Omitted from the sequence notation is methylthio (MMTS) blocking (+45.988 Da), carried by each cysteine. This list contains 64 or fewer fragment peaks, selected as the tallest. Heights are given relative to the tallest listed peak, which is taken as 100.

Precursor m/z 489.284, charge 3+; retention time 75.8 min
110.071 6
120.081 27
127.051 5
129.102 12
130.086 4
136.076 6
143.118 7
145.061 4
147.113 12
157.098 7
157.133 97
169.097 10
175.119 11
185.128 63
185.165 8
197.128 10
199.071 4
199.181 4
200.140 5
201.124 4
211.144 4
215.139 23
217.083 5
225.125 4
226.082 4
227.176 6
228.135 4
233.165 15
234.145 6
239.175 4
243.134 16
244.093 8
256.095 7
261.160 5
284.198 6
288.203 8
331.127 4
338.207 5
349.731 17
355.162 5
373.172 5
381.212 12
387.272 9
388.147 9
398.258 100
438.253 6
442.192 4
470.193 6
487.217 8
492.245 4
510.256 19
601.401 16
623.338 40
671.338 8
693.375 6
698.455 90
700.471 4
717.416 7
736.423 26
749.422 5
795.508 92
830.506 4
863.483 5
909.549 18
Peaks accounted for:
127.051,internal GS-H2O
129.102,internal VG-CO
145.061,internal GS
157.098,internal VG
157.133,a2
175.119,y1
185.128,b2
197.128,internal LT-H2O
199.071,internal SE-H2O
201.124,internal TV
211.144,internal PL
215.139,internal LT
217.083,internal SE
226.082,internal EN-H2O
244.093,internal EN
284.198,b3
288.203,y2
331.127,internal SEN
349.731,y6²⁺
373.172,internal VGSE
387.272,y3
388.147,internal GSEN
398.258,y7²⁺
601.401,y5
671.338,b7
698.455,y6
795.508,y7
909.549,y8
Proposed peptide: ALVGSENPPLTVIR
Assignment confidence: near certain, 99%
Monoisotopic mass: 1464.8300 Da
Organism: Rattus norvegicus

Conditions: Sample: Rattus norvegicus. Recorded for this sample: strain: BXH6 recombinant inbred; material: liver; genotype: wild type. The digestion used trypsin. Recorded with HCD fragmentation (instrument: Orbitrap Exploris 480).